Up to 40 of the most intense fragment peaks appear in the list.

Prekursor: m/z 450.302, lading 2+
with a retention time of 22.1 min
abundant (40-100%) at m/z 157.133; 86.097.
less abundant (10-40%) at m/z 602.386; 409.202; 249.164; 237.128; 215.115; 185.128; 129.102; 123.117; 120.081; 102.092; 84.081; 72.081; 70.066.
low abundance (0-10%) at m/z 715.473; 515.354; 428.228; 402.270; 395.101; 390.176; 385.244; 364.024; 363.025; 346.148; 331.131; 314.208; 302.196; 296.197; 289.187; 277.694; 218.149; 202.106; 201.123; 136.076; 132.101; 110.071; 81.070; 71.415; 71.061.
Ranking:
* AIISILAAK: near certain, 99%
Mods: none | Theoretical neutral mass: 898.5852 Da | Explained intensity: 53% | Backbone bonds with an ion: 6 of 8 | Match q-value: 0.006 | Protein match: Protein zyg-11 homolog B (ZYG11B, Q9C0D3) | Stretches of unproven order: A1-I2, A8-K9
Ions assigned: y2 at 218.149 | y3 at 289.187 | y4 at 402.270 | y5 at 515.354 | y6 at 602.386 | y7 at 715.473 | b2 at 185.128 | b4 at 385.244 | y1-H2O at 129.102 | y2-NH3 at 201.123 | a2 at 157.133 | int IIS-H2O at 296.197 | int IIS at 314.208 | imm K-NH3 at 84.081 | imm L/I at 86.097

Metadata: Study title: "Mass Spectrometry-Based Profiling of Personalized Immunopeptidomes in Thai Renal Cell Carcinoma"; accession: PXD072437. The sample was obtained from Homo sapiens. The sample: material: kidney tumour tissue; clinical group: renal cell carcinoma; extract: HLA class I immunopeptides (W6/32 immunoprecipitation); fraction: 5. Enzyme field: none; sample not digested. Instrument of acquisition: Q Exactive HF.